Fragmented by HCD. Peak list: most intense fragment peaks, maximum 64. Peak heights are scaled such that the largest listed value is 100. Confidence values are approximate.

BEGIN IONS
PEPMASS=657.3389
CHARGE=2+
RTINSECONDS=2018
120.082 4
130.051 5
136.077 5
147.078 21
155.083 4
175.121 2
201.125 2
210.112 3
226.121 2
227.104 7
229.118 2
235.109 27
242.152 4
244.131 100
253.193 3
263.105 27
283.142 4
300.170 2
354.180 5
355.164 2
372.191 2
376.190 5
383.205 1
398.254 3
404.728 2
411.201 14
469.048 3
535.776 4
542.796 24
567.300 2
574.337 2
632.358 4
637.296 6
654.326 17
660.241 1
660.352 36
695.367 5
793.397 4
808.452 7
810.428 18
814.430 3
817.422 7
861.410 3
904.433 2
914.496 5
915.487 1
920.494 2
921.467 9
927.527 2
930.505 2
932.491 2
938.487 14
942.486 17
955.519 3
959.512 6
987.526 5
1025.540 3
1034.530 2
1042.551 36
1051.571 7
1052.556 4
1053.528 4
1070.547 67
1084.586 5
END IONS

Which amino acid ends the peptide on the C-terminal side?
Glutamine, Q.

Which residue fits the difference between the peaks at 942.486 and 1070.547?
A difference of 128.061 is observed; it matches glutamine (Q), residue mass 128.059.

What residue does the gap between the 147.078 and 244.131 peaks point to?
Peak-to-peak difference 97.053; matches proline (P), residue mass 97.053.

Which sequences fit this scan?
1. DFLQRPGQQPQ	0.99

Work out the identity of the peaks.
244.131,y2+
1070.547,b9+
1042.551,a9+
660.352,b5+
235.109,a2+
263.105,b2+
147.078,y1+
810.428,y7+
654.326,y6+
942.486,b8+
938.487,y8+
411.201,internal-PGQQ
921.467,y8-NH3+
1051.571,y9+
227.104,y2-NH3+
637.296,y6-NH3+
376.190,b3+
914.496,a8+
354.180,y3-H2O+
130.051,y1-NH3+
793.397,y7-NH3+
155.083,internal-PG
283.142,internal-PGQ
632.358,a5+
535.776,b9++
120.082,imm(F)
1053.528,b9-NH3+
242.152,internal-LQ
814.430,b7+
398.254,internal-LQR
226.121,y2-H2O+
372.191,y3+
355.164,y3-NH3+

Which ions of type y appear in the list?
y1, y2, y3, y6, y7, y8 and y9.

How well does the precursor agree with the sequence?
The expected m/z is 657.3335, making the error +8.3 ppm.